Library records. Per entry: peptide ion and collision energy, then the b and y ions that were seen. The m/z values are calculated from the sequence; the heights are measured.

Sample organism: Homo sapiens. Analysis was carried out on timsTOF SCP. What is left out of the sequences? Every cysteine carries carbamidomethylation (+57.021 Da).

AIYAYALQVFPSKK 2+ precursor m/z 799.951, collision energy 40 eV
275.208; 400 y2,
348.192; 652 b3,
362.240; 644 y3,
419.229; 1000 b4,
459.293; 583 y4,
582.292; 887 b5,
606.361; 469 y5,
653.329; 313 b6,
705.429; 365 y6,
833.488; 78 y7,
894.472; 435 b8,
946.572; 626 y8,
1017.609; 383 y9,
1180.672; 156 y10,
1251.710; 356 y11

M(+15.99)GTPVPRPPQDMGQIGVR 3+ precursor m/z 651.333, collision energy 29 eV
205.064; 784 b2,
306.112; 295 b3,
331.209; 466 y3,
599.306; 1000 y11 2+,
677.356; 750 y12 2+,
725.883; 659 y13 2+,
760.413; 466 y7,
775.417; 852 y14 2+,
823.943; 602 y15 2+,
874.467; 659 y16 2+,
875.440; 261 y8,
902.978; 1000 y17 2+,
949.492; 159 b9

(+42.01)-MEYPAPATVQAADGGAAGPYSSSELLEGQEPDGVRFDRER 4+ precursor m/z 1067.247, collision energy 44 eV
303.101; 944 b2,
460.263; 696 y3,
466.164; 224 b3,
517.778; 1000 y8 2+,
780.879; 432 y13 2+

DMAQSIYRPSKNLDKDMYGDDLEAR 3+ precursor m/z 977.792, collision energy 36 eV
246.156; 785 y2,
247.075; 516 b2,
446.170; 237 b4,
488.283; 613 y4,
533.202; 441 b5,
718.337; 1000 y6,
775.358; 505 y7,
874.443; 527 b15 2+,
931.957; 634 b16 2+,
1062.504; 720 b9

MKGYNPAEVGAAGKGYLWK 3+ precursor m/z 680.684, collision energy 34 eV
260.143; 153 b2,
333.192; 903 y2,
381.684; 653 b7 2+,
446.205; 736 b8 2+,
524.250; 1000 b10 2+,
594.270; 583 b5,
595.287; 361 b12 2+,
666.361; 750 y5,
691.323; 347 b6,
723.891; 736 y14 2+,
851.477; 597 y7,
862.444; 542 y16 2+,
990.471; 306 b9,
993.552; 514 y9,
1050.573; 139 y10

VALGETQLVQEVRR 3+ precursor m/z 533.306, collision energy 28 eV
344.198; 117 y5 2+,
393.733; 491 y6 2+,
430.288; 325 y3,
514.304; 331 y8 2+,
559.331; 178 y4,
564.828; 767 y9 2+,
571.309; 172 b6,
629.349; 718 y10 2+,
657.860; 1000 y11 2+,
687.390; 319 y5,
699.367; 423 b7,
714.402; 577 y12 2+,
749.920; 767 y13 2+,
786.458; 55 y6,
899.542; 423 y7

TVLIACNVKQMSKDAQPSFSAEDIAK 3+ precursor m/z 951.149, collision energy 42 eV
218.150; 500 y2,
314.207; 1000 b3,
331.234; 745 y3,
427.292; 447 b4,
446.261; 670 y4,
498.329; 532 b5,
575.304; 564 y5,
658.359; 436 b6,
689.828; 702 y13 2+,
733.373; 575 y7,
753.875; 627 y14 2+,
772.402; 458 b7,
794.913; 96 b14 2+,
880.441; 309 y8,
894.461; 468 b16 2+,
967.473; 755 y9,
1064.526; 542 y10,
1326.162; 436 y24 2+,
1345.697; 500 b12